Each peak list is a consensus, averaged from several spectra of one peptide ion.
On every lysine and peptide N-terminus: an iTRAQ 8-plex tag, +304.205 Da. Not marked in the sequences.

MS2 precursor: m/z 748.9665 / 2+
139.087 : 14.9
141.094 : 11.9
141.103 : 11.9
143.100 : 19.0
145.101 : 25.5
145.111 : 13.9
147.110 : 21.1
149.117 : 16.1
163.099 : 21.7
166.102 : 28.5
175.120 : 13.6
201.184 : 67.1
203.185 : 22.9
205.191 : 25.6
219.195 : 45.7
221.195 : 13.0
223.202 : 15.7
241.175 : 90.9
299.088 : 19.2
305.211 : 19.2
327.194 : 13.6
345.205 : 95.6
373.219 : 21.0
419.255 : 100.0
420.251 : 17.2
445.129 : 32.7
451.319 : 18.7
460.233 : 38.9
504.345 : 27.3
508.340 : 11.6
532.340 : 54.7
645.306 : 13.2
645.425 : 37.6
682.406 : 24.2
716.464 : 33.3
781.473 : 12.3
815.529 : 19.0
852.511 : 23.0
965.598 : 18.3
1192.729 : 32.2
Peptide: NIIAVSSGK, almost certain
Modifications: only the fixed ones; Molecular formula: C52[13C]14H117N17[15N]2O19; Calculated mass: 1495.9184 Da; Source protein: Iron-sulfur cluster carrier protein (mrp, P0AF08); Residues: 108-116; Order not shown by the fragments: none
Peak labels:
451.319 y1
508.340 y2
682.406 y4
781.473 y5
852.511 y6
965.598 y7
419.255 b1
532.340 b2
645.425 b3
716.464 b4
815.529 b5
504.345 a2
305.211 cleaved tag

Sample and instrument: Sample origin: Escherichia coli. Fragmentation | HCD.